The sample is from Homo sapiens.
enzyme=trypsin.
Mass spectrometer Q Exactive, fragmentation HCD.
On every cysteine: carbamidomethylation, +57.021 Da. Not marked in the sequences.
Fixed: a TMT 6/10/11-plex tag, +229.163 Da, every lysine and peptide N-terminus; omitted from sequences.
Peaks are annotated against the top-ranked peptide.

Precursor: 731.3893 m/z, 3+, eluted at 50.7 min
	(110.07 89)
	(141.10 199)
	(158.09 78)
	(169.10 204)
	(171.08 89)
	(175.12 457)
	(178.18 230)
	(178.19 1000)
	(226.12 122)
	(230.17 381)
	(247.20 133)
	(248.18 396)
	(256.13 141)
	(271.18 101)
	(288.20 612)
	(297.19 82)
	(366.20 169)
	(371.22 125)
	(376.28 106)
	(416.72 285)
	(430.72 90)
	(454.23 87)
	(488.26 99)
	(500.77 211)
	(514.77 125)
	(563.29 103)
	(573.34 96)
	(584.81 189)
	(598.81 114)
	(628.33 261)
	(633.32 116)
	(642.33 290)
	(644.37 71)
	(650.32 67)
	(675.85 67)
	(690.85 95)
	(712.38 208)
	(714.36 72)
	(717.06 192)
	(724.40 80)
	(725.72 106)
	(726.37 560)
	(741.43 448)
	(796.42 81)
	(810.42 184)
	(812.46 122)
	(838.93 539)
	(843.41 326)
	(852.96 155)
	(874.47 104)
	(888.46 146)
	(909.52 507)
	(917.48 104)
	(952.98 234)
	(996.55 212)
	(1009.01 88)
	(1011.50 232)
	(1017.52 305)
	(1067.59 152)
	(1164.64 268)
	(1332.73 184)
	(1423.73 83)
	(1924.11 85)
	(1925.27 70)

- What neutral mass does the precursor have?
  It is 2191.146 Da, since (m/z − 1.00728) × 3 gives that value.

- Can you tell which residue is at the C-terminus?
  Arginine [R].

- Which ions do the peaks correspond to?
    175.12 y1
  288.20 y2
  573.34 y5
  644.37 y6
  741.43 y7
  371.22 y7^2+
  812.46 y8
  909.52 y9
  996.55 y10
  1067.59 y11
  1164.64 y12
  1332.73 y14
  852.96 y17^2+
  917.48 y18^2+
  488.26 b2
  366.20 b4^2+
  430.72 b5^2+
  514.77 b7^2+
  563.29 b8^2+
  598.81 b9^2+
  642.33 b10^2+
  690.85 b11^2+
  726.37 b12^2+
  810.42 b14^2+
  838.93 b15^2+
  888.46 b16^2+
  952.98 b17^2+
  158.09 y1-NH3
  271.18 y2-NH3
  724.40 y7-NH3
  714.36 b4-NH3
  843.41 b5-NH3
  1011.50 b7-NH3
  633.32 b10-H2O^2+
  725.72 prec-NH3^3+
  141.10 int(PA-CO)
  169.10 int(PA)
  226.12 int(PAG)
  256.13 int(PAS)
  454.23 int(PAGVE)
  230.17 whole tag

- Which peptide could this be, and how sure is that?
  EESREPAPASPAPAGVEIR, confident

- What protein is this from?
  Isoform LCRMP-4 of Dihydropyrimidinase-related protein 3 (DPYSL3, Q14195-2), residues 93 to 111.

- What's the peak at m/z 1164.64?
  Ion: y12. m/z: 1164.64. Corresponds to the last 12 residues (PASPAPAGVEIR), charge 1+.

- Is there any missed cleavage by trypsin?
  1, C-terminal to R4.

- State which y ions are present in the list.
  y1, y2, y5, y6, y7, y8, y9, y10, y11, y12, y14, y17 and y18.